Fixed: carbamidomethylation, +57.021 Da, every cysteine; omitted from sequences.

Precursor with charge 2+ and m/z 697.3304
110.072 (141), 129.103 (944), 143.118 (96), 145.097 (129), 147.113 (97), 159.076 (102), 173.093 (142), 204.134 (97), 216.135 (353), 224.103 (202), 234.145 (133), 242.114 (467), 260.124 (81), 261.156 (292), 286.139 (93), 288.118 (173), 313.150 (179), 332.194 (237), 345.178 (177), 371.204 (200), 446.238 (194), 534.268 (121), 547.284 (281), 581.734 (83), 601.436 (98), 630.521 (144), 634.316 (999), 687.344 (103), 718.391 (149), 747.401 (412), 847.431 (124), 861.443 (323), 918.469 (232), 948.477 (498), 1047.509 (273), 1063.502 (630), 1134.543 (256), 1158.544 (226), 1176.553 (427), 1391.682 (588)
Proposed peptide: GTTADSNLSTNAGGK [99%]
Modified residues: none
Formula: C54H92N18O25
Calculated monoisotopic mass: 1392.6481 Da
Mass error: -1.3 ppm
Explained intensity: 62%
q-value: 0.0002
Source protein: Uncharacterized protein (Tb06.30P15.460, Q586H3)
Protein positions: 100-114
Organism: Trypanosoma brucei
Order not fixed by the main ion series: G1-T2
Matched peaks:
* 129.103 = y1-H2O
* 145.097 = int TA-CO
* 147.113 = y1
* 159.076 = b2
* 173.093 = int TA
* 204.134 = y2
* 242.114 = b3-H2O
* 260.124 = b3
* 261.156 = y3
* 288.118 = int TAD
* 313.150 = b4-H2O
* 332.194 = y4
* 446.238 = y5
* 547.284 = y6
* 634.316 = y7
* 747.401 = y8
* 861.443 = y9
* 948.477 = y10
* 1063.502 = y11
* 1134.543 = y12

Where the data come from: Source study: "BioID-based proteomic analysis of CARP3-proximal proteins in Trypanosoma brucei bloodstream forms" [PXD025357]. organism=Trypanosoma brucei. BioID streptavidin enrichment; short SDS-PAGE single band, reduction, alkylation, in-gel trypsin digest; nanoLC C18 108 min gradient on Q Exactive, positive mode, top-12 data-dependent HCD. Conditions of this sample: material: cells; time: bloodstream form. Cleavage enzyme: trypsin. The experiment used Q Exactive as its mass spectrometer. Processing: isotope clusters collapsed and converted to charge 1; other peaks left as measured.